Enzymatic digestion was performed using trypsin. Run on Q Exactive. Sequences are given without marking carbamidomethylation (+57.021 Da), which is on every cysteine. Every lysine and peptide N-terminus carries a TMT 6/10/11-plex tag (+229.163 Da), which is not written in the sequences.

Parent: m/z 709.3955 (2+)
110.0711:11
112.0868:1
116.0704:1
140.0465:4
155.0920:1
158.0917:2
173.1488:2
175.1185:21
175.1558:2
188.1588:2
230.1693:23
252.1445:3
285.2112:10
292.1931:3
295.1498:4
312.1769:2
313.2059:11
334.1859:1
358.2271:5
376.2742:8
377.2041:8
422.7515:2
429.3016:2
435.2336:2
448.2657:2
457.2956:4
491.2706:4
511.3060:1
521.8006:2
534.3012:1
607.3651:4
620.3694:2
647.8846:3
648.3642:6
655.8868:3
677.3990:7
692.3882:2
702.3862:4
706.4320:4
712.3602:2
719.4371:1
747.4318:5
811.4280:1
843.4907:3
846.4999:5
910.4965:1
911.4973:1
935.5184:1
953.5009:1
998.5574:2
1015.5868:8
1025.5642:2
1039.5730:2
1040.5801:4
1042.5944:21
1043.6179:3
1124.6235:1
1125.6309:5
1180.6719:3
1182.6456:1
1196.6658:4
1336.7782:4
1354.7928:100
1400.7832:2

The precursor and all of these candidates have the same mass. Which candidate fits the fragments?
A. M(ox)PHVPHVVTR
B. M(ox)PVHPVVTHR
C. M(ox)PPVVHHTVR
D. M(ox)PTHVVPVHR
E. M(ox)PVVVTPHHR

D
b and y ions with a match: 2 for A, 3 for B, 2 for C, 9 for D and 3 for E.

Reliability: probable, 90%
Fragment ions: 175.1185 -> y1+ | 312.1769 -> y2+ | 607.3651 -> y5+ | 706.4320 -> y6+ | 843.4907 -> y7+ | 377.2041 -> b1+ | 712.3602 -> b4+ | 811.4280 -> b5+ | 910.4965 -> b6+ | 158.0917 -> y1-NH3+ | 295.1498 -> y2-NH3+ | 491.2706 -> y4-NH3+ | 511.3060 -> b3-CH4SO+ | 648.3642 -> b4-CH4SO+ | 747.4318 -> b5-CH4SO+ | 846.4999 -> b6-CH4SO+ | 677.3990 -> p-CH4SO++ | 110.0711 -> immonium H | 112.0868 -> immonium R-NH3 | 230.1693 -> whole tag | 911.4973 -> b6+ iso1